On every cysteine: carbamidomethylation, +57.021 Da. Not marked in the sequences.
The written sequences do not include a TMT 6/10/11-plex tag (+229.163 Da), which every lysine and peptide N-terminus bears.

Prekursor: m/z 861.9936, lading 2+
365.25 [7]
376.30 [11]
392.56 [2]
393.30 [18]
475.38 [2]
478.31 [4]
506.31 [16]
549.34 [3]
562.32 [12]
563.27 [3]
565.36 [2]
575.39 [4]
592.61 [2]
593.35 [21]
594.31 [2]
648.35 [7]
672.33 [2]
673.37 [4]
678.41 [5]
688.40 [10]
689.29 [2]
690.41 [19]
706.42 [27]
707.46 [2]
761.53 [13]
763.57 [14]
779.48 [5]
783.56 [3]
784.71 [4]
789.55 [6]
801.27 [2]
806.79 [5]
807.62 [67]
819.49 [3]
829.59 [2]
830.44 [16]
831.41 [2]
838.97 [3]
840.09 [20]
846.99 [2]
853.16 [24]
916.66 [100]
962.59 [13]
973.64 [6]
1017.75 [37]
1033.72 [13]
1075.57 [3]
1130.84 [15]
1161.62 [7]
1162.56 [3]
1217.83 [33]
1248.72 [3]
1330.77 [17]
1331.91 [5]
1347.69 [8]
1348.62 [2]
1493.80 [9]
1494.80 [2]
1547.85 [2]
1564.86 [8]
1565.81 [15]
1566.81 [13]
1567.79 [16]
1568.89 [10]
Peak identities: y1 = 376.30, y2 = 562.32, y3 = 690.41, y4 = 819.49, y5 = 916.66, y6 = 1017.75, y7 = 1130.84, y8 = 1217.83, y9 = 1330.77, b1 = 393.30, b2 = 506.31, b3 = 593.35, b4 = 706.42, b5 = 807.62, b7 = 1033.72, b8 = 1161.62, b9 = 1347.69, y3-H2O = 672.33, y3-NH3 = 673.37, b3-H2O = 575.39, b4-H2O = 688.40, b5-H2O = 789.55, a1 = 365.25, a2 = 478.31, a3 = 565.36, a4 = 678.41, a5 = 779.48, precursor-H2O++ = 853.16, y2 iso1 = 563.27, b3 iso1 = 594.31, b4-H2O iso1 = 689.29, b4 iso1 = 707.46, b8 iso1 = 1162.56, y9 iso1 = 1331.91, b9 iso1 = 1348.62
Candidate peptides:
1) YLSLTPEQWK	99%
Explained intensity: 72%
Backbone bonds with an ion: 9 of 9
Specificity: one end was not made by the enzyme
Residues whose order the peaks leave open: none

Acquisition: The analysed material came from Homo sapiens. BALF supernatant filtered, concentrated, albumin/IgG depleted, acetone precipitated, FASP trypsin digestion, TMT 10-plex labelling, pooled, C18 StageTip high-pH fractionation (10 fractions); nanoLC C18, Orbitrap Fusion Lumos, positive DDA SPS-MS3. The sample: material: bronchoalveolar lavage fluid supernatant; mixed groups: active TB pretreatment and end of treatment in one TMT set; extract: albumin and IgG depleted, C18 StageTip fractionated peptides; fraction: fraction 7. Enzymatic digestion was performed using trypsin. Instrument: Orbitrap Fusion Lumos, CID. MS2 resolution: low (0.5 m/z tolerance).